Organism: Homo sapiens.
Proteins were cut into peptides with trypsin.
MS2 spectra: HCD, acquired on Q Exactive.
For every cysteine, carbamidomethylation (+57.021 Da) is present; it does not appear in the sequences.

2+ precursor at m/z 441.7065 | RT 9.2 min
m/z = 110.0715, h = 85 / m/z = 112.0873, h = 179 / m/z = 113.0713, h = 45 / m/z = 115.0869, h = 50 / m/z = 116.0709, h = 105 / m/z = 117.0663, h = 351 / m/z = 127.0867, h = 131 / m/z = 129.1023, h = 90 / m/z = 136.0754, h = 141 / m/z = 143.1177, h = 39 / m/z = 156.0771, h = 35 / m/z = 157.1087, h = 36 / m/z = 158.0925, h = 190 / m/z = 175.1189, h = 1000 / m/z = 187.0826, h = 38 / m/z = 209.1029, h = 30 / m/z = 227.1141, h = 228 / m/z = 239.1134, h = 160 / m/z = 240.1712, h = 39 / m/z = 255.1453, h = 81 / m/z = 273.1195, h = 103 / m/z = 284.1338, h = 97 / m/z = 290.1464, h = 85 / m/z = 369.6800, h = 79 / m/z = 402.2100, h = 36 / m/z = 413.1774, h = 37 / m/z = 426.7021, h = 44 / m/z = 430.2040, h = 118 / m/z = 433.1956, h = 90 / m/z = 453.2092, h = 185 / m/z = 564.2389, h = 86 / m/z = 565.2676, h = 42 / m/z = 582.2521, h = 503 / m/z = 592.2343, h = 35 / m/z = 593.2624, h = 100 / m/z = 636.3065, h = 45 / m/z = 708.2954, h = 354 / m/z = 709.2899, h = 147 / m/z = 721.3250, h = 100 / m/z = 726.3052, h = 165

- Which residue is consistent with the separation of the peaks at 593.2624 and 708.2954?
  The match is aspartate (D): gap 115.0330, residue mass 115.0269.

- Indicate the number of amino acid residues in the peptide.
  The peptide has 7 residues.

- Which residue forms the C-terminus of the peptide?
  Arginine, symbol R.

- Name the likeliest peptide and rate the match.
  #1 REGSYDR, good, 95%

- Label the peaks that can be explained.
  112.0873 imm R-17; 136.0754 imm Y; 157.1087 y1-18; 158.0925 y1-17; 175.1189 y1; 273.1195 y2-17; 290.1464 y2; 402.2100 a4; 413.1774 b4-17; 430.2040 b4; 433.1956 p-17^2; 453.2092 y3; 593.2624 b5; 708.2954 b6; 726.3052 y6

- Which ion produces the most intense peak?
  m/z 175.1189: y1, the last residue (R), charge 1+.

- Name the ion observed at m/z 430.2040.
  The ion b4 gives the peak at m/z 430.2040; it corresponds to the first 4 residues (REGS), charge 1+.

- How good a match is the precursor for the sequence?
  The calculated value is m/z 441.7068, and the resulting error is -0.8 ppm.